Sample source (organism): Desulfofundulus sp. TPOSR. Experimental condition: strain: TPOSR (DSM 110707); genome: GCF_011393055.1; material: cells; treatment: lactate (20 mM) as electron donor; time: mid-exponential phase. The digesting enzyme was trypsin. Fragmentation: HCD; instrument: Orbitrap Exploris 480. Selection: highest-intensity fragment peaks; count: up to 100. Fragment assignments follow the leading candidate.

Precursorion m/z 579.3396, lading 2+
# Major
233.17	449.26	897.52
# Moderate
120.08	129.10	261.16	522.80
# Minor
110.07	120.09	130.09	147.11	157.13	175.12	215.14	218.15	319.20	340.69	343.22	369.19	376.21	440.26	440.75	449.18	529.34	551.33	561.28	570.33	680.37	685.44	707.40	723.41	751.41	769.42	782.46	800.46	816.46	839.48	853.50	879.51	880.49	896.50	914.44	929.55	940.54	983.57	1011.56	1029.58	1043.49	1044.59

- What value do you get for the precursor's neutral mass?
  The neutral mass is 1156.665 Da, from (m/z − 1.00728) × 2.

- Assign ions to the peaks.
  120.08 [imm(F)] | 129.10 [y1-H2O] | 130.09 [y1-NH3] | 147.11 [y1] | 215.14 [int IT] | 218.15 [y2] | 233.17 [a2] | 261.16 [b2] | 319.20 [y3] | 343.22 [y6^2] | 369.19 [int PDR] | 440.26 [y8-H2O^2] | 440.75 [y8-NH3^2] | 449.26 [y8^2] | 522.80 [y9^2] | 529.34 [y5] | 570.33 [p-H2O^2] | 680.37 [int PDRPIT] | 685.44 [y6] | 782.46 [y7-H2O] | 800.46 [y7] | 839.48 [b7] | 879.51 [y8-H2O] | 880.49 [y8-NH3] | 897.52 [y8] | 940.54 [b8] | 983.57 [a9] | 1011.56 [b9] | 1044.59 [y9]

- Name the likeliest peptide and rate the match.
  IFPDRPITAK (almost certain)

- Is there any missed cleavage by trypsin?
  Missed sites: 0.